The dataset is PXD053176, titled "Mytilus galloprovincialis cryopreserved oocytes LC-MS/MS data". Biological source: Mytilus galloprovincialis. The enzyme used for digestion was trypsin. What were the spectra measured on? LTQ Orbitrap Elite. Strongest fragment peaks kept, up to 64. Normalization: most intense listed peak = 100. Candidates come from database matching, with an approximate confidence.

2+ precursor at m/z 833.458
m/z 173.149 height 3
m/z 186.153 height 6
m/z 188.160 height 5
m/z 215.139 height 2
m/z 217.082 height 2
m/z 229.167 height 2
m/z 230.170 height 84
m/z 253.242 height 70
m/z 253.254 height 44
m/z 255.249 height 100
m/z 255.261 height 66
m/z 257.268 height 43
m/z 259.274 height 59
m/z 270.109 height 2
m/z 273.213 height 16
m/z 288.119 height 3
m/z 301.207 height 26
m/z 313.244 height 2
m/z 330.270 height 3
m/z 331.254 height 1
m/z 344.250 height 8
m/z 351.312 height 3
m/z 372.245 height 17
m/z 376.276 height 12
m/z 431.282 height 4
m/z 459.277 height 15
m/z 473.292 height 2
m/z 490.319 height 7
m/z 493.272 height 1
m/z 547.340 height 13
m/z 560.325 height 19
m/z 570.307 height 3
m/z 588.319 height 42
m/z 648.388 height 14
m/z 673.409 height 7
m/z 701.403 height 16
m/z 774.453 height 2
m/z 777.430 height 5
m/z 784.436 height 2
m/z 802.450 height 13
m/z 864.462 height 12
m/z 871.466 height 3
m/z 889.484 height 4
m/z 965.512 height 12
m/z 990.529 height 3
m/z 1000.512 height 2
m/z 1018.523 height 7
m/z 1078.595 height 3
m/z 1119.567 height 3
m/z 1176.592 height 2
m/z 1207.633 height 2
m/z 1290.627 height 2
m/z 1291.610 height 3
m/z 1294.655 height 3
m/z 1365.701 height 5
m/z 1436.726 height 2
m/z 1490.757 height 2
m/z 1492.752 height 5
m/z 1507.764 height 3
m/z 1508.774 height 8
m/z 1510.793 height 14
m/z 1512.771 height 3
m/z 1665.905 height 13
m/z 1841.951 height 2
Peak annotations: 376.28 (y1), 490.32 (y2), 547.34 (y3), 648.39 (y4), 777.43 (y5), 864.46 (y6), 965.51 (y7), 1078.60 (y8), 1207.63 (y9), 1365.70 (y11), 301.21 (b1), 372.25 (b2), 459.28 (b3), 588.32 (b4), 701.40 (b5), 802.45 (b6), 889.48 (b7), 1018.52 (b8), 1119.57 (b9), 1176.59 (b10), 1290.63 (b11), 473.29 (y2-NH3), 570.31 (b4-H2O), 784.44 (b6-H2O), 871.47 (b7-H2O), 1000.51 (b8-H2O), 273.21 (a1), 344.25 (a2), 431.28 (a3), 560.33 (a4), 673.41 (a5), 774.45 (a6), 990.53 (a8), 1665.91 (p), 270.11 (int ASE-H2O), 288.12 (int ASE), 230.17 (whole tag)
Proposed peptide: [TMT6plex]-AASEITSETGNK[TMT6plex] 99%
Theoretical neutral mass: 1664.8987 Da | Explained intensity: 47% | Cleavages seen: 11 of 11 | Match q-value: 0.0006 | Source protein: 2,4-dienoyl-CoA reductase, mitochondrial (MGAL_10B021734, A0A8B6EFJ6) | Protein positions: 100-111 | Organism: Mytilus galloprovincialis | Measured neutral mass: 1664.901 Da